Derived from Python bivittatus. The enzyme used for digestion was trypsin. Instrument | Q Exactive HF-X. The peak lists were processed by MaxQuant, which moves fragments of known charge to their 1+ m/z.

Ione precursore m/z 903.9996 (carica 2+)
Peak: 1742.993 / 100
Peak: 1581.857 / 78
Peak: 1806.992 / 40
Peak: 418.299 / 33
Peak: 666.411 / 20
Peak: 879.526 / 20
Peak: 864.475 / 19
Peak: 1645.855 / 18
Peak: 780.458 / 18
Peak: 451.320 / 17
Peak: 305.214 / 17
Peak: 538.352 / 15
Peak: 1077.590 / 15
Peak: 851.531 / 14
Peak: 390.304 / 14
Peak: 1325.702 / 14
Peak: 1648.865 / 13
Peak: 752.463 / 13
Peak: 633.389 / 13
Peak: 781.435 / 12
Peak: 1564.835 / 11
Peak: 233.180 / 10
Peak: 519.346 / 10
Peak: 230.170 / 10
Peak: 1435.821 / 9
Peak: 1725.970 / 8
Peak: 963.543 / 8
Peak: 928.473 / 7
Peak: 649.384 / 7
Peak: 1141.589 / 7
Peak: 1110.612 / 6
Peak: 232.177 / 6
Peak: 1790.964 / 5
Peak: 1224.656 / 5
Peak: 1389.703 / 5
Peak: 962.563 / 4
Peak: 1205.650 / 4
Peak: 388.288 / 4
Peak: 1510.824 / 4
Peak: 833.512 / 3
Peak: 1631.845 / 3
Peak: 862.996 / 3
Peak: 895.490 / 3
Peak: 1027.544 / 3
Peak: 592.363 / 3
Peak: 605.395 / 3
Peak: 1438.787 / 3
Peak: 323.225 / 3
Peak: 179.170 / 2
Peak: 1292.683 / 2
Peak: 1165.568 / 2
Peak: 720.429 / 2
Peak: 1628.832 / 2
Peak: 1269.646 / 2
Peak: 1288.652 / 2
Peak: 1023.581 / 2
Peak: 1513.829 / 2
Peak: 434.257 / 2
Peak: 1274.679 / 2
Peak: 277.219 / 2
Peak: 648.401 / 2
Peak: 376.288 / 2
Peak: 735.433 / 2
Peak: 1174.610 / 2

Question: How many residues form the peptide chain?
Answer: 10 amino acid residues.

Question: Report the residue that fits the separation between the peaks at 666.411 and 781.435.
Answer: The spacing comes out at 115.024. That corresponds to aspartate (D), residue mass 115.027.

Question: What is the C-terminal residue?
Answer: Lysine (K)

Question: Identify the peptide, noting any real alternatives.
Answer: (+304.21)-ITNFVM(+15.99)DQSK(+304.21)
Posterior probability: 0.99
Alternative assignments: nothing close

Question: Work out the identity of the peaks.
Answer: 305.214 whole tag | 390.304 a1 | 418.299 b1 | 451.320 y1 | 519.346 b2 | 538.352 y2 | 605.395 a3 | 633.389 b3 | 648.401 y3-H2O | 649.384 y3-NH3 | 666.411 y3 | 752.463 a4 | 780.458 b4 | 781.435 y4 | 851.531 a5 | 864.475 y5-CH4SO | 879.526 b5 | 895.490 p-NH3^2 | 928.473 y5 | 962.563 b6-CH4SO | 963.543 y6-CH4SO | 1027.544 y6 | 1077.590 b7-CH4SO | 1110.612 y7-CH4SO | 1141.589 b7 | 1174.610 y7 | 1205.650 b8-CH4SO | 1224.656 y8-CH4SO | 1269.646 b8 | 1288.652 y8 | 1292.683 b9-CH4SO | 1325.702 y9-CH4SO | 1389.703 y9 | 1806.992 p

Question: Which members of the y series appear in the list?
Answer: y1, y2, y3, y4, y5, y6, y7, y8 and y9.

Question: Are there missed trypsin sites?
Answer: None were missed.

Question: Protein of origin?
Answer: Catechol O-methyltransferase (COMT, A0A9F5IK05), residues 46 to 55.